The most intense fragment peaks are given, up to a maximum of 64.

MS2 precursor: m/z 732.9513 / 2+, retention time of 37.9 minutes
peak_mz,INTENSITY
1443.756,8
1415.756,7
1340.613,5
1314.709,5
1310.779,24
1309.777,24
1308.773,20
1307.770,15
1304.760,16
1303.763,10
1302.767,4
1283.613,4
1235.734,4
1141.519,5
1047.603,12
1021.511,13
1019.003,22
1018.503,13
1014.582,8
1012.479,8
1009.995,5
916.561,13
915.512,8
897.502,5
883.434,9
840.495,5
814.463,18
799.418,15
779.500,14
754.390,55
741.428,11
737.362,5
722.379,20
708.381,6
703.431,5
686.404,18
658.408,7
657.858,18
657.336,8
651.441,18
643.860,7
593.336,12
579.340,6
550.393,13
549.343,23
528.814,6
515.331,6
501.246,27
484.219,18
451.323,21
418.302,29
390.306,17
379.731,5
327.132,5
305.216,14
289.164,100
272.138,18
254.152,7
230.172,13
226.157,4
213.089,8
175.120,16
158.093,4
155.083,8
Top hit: [TMTpro]-IMHQTVK[TMTpro]
Est. probability: 0.99
Formula: C53[13C]14H115N13[15N]4O16S
Precursor error: +6.9 ppm
Intensity explained: 27%
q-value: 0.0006
Measured neutral mass: 1463.888 Da
Fragment assignments: 418.302: b1, 549.343: b2, 451.323: y1, 814.463: b4, 686.404: b3, 651.441: y3, 390.306: a1, 779.500: y4, 305.216: intact tag, 550.393: y2, 916.561: y5, 1047.603: y6, 1014.582: b6, 915.512: b5, 658.408: a3, 897.502: b5-H2O
Probably co-isolated: [TMTpro]-ARPEVAQEEEPGVPDNR, 3+, precursor 733.05. Ions: 175.120: y1, 289.164: y2, 501.246: y4, 657.336: y6, 754.390: y7, 883.434: y8, 1012.479: y9, 1141.519: y10, 1314.709: b9, 1340.613: y12, 1443.756: b10

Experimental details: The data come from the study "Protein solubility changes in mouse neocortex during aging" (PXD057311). Sample from Mus musculus. Proteins were subjected to digestion with trypsin. Tandem mass spectra were obtained on Orbitrap Exploris 480 by means of HCD fragmentation.